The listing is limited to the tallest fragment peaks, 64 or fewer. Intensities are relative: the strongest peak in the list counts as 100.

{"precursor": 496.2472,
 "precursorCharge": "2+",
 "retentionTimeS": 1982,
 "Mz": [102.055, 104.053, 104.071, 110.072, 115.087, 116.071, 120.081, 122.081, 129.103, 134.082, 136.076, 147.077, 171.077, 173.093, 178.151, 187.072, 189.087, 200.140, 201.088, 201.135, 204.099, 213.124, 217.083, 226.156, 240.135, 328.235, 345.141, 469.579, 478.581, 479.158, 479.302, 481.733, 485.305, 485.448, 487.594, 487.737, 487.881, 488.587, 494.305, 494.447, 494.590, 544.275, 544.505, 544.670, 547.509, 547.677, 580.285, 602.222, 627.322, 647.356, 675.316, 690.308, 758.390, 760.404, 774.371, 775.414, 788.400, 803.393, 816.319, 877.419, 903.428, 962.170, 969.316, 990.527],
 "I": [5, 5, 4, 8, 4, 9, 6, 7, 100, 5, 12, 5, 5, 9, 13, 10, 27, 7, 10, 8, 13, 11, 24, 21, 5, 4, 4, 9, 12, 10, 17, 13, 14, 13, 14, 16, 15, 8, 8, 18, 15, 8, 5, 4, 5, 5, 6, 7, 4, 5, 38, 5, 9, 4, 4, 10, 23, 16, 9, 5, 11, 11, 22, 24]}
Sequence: SEQKAMINA, probability 0.99
Modified residues: none
Formula: C40H70N12O15S
Precursor error: -0.6 ppm
Matched intensity: 26%
Bonds covered: 5 of 8
Protein: Citron Rho-interacting kinase (CIT, O14578)
Residues: 761-769
Species: Homo sapiens
Measured neutral mass: 990.480 Da
What each peak is: 675.32 [b6], 189.09 [a2], 217.08 [b2], 788.40 [b7], 487.74 [parent-NH3 2+], 204.10 [y2], 187.07 [y2-NH3], 775.41 [y7], 758.39 [y7-NH3], 544.28 [b5], 102.06 [imm(E)], 104.05 [imm(M)], 647.36 [y6], 760.40 [a7], 345.14 [b3]

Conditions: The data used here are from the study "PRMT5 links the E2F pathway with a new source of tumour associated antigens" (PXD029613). Taxon: Homo sapiens. Experimental condition: strain: HCT116; material: colon cancer cells. Measurement was carried out with no protease digestion. The mass spectrometer used for acquisition was Orbitrap Fusion Lumos.